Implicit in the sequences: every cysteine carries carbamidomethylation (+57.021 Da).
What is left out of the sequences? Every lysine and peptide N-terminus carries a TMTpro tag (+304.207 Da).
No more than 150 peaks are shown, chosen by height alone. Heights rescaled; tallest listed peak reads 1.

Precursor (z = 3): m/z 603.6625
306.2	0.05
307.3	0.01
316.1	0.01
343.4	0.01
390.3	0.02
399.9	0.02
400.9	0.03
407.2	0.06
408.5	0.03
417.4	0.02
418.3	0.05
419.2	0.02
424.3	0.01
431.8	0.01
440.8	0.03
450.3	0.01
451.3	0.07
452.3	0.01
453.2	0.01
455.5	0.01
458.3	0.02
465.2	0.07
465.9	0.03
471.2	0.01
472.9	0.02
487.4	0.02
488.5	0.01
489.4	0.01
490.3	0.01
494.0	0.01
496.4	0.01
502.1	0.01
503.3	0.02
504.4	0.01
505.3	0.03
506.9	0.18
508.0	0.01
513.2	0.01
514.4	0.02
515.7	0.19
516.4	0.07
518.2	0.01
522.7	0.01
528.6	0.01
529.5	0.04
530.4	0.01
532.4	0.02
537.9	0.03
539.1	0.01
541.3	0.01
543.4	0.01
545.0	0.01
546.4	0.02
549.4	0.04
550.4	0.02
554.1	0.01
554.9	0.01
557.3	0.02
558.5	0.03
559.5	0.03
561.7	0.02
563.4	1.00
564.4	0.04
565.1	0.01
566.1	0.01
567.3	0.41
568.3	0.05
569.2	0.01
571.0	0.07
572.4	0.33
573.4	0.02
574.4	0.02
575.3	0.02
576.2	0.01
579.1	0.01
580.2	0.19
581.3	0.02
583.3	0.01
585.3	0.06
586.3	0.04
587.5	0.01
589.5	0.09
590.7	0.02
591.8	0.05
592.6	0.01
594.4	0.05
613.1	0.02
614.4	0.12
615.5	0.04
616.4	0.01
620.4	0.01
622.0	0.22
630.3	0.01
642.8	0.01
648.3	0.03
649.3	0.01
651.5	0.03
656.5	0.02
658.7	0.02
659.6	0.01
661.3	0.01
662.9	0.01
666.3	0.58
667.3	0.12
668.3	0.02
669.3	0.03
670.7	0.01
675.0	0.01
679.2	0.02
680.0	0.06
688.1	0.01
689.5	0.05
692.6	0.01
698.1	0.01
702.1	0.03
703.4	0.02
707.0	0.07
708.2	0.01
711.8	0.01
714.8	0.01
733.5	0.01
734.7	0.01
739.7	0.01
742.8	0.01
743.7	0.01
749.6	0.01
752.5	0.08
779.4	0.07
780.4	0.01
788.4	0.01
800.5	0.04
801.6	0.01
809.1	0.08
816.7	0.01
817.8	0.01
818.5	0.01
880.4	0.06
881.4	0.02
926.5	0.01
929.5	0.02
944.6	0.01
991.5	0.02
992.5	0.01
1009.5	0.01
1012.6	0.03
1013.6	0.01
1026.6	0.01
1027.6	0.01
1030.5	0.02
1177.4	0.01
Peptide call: LPVWETIVCTMR, confident, 99%
Modified residues: only the fixed ones
Monoisotopic mass: 1807.9649 Da
Mass error: +0.4 ppm
Intensity explained: 62%
Backbone bonds with an ion: 9 of 11
Protein: AH receptor-interacting protein (AIP, O00170)
Protein positions: 70-81
Order not fixed by the main ion series: P2-V3, M11-R12
Explained peaks: b7-18^2 (563.4); y5 (666.3); y4 (567.3); b7^2 (572.4); b8^2 (622.0); b6^2 (515.7); b6-18^2 (506.9); y5 M+1 (667.3); b3 (614.4); y9-18^2 (589.5); b10^2 (752.5); y6 (779.4); y7 (880.4); y3 (407.2); y4 M+1 (568.3); b1 (418.3); y2 (306.2); b4 (800.5); b3 M+1 (615.5); b9^2 (702.1); b6-18 (1012.6); y7^2 (440.8); y8^2 (505.3); y8-18 (991.5); y7 M+1 (881.4); b1 M+1 (419.2); y6 M+1 (780.4); b4 M+1 (801.6); b6-18 M+1 (1013.6); y8-18 M+1 (992.5)

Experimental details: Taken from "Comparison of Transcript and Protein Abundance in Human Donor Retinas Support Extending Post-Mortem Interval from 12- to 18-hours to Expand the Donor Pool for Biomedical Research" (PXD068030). The biological material was derived from Homo sapiens. Recorded for this sample: material: retina (macular punch inferior to fovea); mixed in multiplex: post-mortem interval 12 h and 18 h, 7 donors; fraction: high pH fraction 34% acetonitrile. Protease for the digest: trypsin. Fragment spectra were generated by CID and measured on Orbitrap Eclipse. Expect fragment mass errors of up to 0.5 m/z.